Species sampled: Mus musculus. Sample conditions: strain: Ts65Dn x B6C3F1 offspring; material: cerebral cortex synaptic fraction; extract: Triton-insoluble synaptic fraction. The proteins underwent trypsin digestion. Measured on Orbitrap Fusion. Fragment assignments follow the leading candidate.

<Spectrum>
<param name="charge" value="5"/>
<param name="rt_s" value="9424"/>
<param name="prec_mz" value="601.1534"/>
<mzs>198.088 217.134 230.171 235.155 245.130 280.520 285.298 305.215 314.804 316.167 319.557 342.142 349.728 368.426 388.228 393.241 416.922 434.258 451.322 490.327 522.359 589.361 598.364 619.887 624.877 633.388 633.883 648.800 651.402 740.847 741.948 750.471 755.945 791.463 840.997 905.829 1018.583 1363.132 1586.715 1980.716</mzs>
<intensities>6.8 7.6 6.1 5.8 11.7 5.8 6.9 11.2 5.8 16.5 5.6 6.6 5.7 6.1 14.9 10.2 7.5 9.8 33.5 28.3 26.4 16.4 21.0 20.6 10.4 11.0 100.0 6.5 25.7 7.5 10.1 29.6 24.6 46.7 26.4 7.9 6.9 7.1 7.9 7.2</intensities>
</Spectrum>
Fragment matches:
451.322: y1
522.359: y2
651.402: y3
750.471: y4
434.258: b1
490.327: b3++
598.364: b5++
633.883: b6++
755.945: b8++
791.463: b9++
840.997: b10++
633.388: y3-H2O
589.361: b5-H2O++
624.877: b6-H2O++
217.134: int PF-CO
245.130: int PF
316.167: int APF
305.215: intact tag
Best match: [TMTpro]-ELK[TMTpro]ESAPFAVIGSNTVVEAK[TMTpro] (0.99)
Molecular formula: C117[13C]21H228N26[15N]6O40
Monoisotopic mass: 3000.7317 Da
Cleavages seen: 11 of 19
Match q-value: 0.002
Precursor neutral mass: 3000.731 Da